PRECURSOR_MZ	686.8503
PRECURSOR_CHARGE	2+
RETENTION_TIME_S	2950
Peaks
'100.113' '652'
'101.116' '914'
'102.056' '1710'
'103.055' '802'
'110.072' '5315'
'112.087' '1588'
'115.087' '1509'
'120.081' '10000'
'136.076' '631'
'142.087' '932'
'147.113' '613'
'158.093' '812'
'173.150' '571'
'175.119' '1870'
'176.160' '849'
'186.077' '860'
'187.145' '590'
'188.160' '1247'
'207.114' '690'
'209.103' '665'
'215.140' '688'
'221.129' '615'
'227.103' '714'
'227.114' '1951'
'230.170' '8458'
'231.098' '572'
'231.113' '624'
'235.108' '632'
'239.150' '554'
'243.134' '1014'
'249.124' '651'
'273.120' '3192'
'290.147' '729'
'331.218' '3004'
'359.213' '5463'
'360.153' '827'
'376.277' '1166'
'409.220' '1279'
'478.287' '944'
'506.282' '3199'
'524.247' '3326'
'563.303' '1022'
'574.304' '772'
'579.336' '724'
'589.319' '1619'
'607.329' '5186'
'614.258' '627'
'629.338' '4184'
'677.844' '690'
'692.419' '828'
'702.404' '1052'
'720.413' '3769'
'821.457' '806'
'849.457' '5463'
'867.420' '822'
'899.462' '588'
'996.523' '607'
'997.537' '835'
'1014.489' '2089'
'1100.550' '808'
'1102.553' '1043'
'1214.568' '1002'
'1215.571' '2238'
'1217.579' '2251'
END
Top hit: [TMT6plex]-EFTLEFSRD - secure
Error: -0.9 ppm | Observed mass: 1371.686 Da
Peak annotations:
* 120.081 = imm F
* 230.170 = intact tag
* 359.213 = b1
* 849.457 = b5
* 607.329 = b3
* 720.413 = b4
* 524.247 = y4
* 506.282 = b2
* 273.120 = y2-NH3
* 331.218 = a1
* 1014.489 = y8
* 102.056 = imm E
* 589.319 = b3-H2O
* 112.087 = imm R-NH3
* 702.404 = b4-H2O
* 243.134 = LE internal
* 478.287 = a2
* 692.419 = a4
* 360.153 = y3-NH3
* 867.420 = y7
* 821.457 = a5
* 290.147 = y2
* 579.336 = a3
* 207.114 = FS-CO internal
* 677.844 = precursor-H2O++
* 215.140 = TL internal
* 249.124 = FT internal
* 235.108 = FS internal
* 231.113 = FT-H2O internal
* 221.129 = FT-CO internal
* 996.523 = b6
* 187.145 = TL-CO internal

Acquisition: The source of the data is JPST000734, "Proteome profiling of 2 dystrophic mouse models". Taxonomy: Mus musculus. Recorded for this sample: strain: C57BL/6 background; material: tibialis anterior muscle; health: mixed: healthy and Duchenne muscular dystrophy models; time: 80 weeks of age; multiplexed genotypes: wild type, mdx, mdx52 (3 mice each); fraction: IEF fraction 29. Enzyme used for proteolysis: trypsin. Note that the data were acquired on Q Exactive with HCD fragmentation.